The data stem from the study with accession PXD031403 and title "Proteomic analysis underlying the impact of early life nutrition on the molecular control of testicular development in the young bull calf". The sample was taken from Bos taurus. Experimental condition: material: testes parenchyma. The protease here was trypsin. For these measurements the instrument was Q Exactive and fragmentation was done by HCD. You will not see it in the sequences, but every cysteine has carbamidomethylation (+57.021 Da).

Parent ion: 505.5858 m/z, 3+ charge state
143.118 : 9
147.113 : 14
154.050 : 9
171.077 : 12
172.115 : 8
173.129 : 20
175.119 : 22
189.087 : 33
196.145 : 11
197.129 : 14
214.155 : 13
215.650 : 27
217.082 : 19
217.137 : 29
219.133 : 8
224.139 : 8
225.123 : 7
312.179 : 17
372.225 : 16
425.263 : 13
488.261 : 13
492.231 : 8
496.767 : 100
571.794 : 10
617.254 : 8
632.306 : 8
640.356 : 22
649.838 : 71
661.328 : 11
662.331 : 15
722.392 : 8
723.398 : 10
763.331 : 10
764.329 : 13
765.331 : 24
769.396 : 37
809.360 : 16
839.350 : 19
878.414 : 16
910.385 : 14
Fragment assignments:
  147.113 y1 +K
  571.794 y10^2
  649.838 y12^2 +GV
  217.082 b2 +SE
  189.087 a2
Top hit: SEGVERGPEQEAVK
Confidence: 60%
Observed mass: 1513.736 Da